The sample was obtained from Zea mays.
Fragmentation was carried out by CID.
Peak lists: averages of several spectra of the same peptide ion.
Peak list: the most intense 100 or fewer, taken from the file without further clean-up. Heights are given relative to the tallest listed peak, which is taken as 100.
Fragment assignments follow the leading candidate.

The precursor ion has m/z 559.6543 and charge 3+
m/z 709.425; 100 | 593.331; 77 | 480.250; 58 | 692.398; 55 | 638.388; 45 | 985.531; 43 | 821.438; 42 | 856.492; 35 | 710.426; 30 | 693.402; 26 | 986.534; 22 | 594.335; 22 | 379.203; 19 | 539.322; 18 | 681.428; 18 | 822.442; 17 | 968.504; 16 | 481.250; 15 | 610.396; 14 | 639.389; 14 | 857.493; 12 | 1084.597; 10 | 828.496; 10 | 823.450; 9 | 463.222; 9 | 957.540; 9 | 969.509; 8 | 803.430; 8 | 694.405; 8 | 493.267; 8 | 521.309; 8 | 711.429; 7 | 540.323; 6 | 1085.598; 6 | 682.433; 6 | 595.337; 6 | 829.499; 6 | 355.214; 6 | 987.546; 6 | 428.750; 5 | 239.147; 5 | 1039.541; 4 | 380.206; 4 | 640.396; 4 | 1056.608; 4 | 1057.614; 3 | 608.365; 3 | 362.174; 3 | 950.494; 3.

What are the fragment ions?
- b7, 709.425
- y5, 593.331
- y4, 480.250
- y6, 692.398
- b6, 638.388
- b9, 985.531
- y7, 821.438
- b8, 856.492
- b7 M+1, 710.426
- y6 M+1, 693.402
- b9 M+1, 986.534
- y5 M+1, 594.335
- y3, 379.203
- b5, 539.322
- a7, 681.428
- y7 M+1, 822.442
- y8, 968.504
- y4 M+1, 481.250
- a6, 610.396
- b6 M+1, 639.389
- b8 M+1, 857.493
- b10, 1084.597
- a8, 828.496
- y7 M+2, 823.450
- y4-NH3, 463.222
- a9, 957.540
- y8 M+1, 969.509
- y7-H2O, 803.430
- y6 M+2, 694.405
- b9²⁺, 493.267
- b5-H2O, 521.309
- b7 M+2, 711.429
- b5 M+1, 540.323
- b10 M+1, 1085.598
- a7 M+1, 682.433
- y5 M+2, 595.337
- a8 M+1, 829.499
- b7²⁺, 355.214
- b9 M+2, 987.546
- b8²⁺, 428.750
- b2-NH3, 239.147
- y9, 1039.541
- y3 M+1, 380.206
- b6 M+2, 640.396
- a10, 1056.608
- a10 M+1, 1057.614
- y3-NH3, 362.174
- y8-H2O, 950.494

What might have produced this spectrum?
VRPVSVAFEVITGFR
Probability correct: 99%

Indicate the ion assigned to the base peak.
mz=709.425; ion=b7; description=the first 7 residues (VRPVSVA), charge 1+

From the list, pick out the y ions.
y3, y4, y5, y6, y7, y8 and y9.

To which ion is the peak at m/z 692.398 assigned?
Ion y6 is the peak at m/z 692.398: the last 6 residues (VITGFR), charge 1+.

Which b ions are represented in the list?
b5, b6, b7, b8, b9 and b10.